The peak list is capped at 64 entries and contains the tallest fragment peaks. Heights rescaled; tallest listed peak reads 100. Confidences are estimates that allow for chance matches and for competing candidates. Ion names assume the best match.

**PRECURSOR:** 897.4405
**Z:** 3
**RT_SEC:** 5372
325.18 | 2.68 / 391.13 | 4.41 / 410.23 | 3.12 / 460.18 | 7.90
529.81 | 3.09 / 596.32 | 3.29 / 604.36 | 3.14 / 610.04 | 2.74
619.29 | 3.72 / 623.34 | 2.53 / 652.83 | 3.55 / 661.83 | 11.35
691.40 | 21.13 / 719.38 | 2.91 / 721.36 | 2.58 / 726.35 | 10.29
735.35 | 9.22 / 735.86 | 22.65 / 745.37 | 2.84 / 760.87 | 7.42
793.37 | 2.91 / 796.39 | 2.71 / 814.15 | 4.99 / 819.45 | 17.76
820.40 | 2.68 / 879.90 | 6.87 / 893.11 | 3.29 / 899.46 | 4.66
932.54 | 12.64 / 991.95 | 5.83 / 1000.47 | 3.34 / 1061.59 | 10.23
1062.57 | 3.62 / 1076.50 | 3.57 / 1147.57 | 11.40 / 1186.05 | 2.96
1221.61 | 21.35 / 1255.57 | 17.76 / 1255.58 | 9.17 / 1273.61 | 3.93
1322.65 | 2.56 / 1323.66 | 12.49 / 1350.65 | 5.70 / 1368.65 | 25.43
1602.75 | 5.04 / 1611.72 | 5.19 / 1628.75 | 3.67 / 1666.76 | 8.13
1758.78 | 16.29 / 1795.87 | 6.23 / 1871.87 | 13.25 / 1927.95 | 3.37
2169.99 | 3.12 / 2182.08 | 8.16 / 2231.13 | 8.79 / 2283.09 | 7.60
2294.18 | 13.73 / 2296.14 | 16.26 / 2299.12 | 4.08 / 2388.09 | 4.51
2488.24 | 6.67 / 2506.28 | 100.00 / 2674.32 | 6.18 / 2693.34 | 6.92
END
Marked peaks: 604.36 y6, 691.40 y7 +S, 819.45 y8 +Q, 410.23 y8^2, 932.54 y9 +L, 1061.59 y10 +E, 1221.61 y11 +C(cam), 1322.65 y12 +T, 661.83 y12^2, 1795.87 y16, 2231.13 y20, 460.18 b4, 1255.58 b11, 1368.65 b12 +I, 735.35 b13^2 +T, 1758.78 b15 +C(cam)E, 879.90 b15^2, 1871.87 b16 +L, 1000.47 b17^2 +Q, 2388.09 b21, 652.83 y12-18^2, 619.29 b11-18^2, 1350.65 b12-18, 726.35 b13-18^2, 1611.72 b14-18, 991.95 b17-17^2, 2169.99 b19-18, 2283.09 b20-18, 1186.05 b21-17^2, 596.32 internal PKPLC(cam)
Best match: DGWTPKPLC(cam)AEITC(cam)ELQSTISGVK [90%]
Modified residues: carbamidomethylation on C9 and carbamidomethylation on C14
Elemental formula: C116H188N30O39S2
Theoretical neutral mass: 2689.3091 Da
Explained intensity: 46%
Backbone bonds with an ion: 11 of 23
Neutral mass: 2689.300 Da
Residues the ladder does not order: D1-T4, P5-L8, C9-E11, T19-S21, G22-K24

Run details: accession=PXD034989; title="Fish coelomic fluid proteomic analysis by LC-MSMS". Proteins were proteolysed with trypsin. The peptides were measured on timsTOF Pro.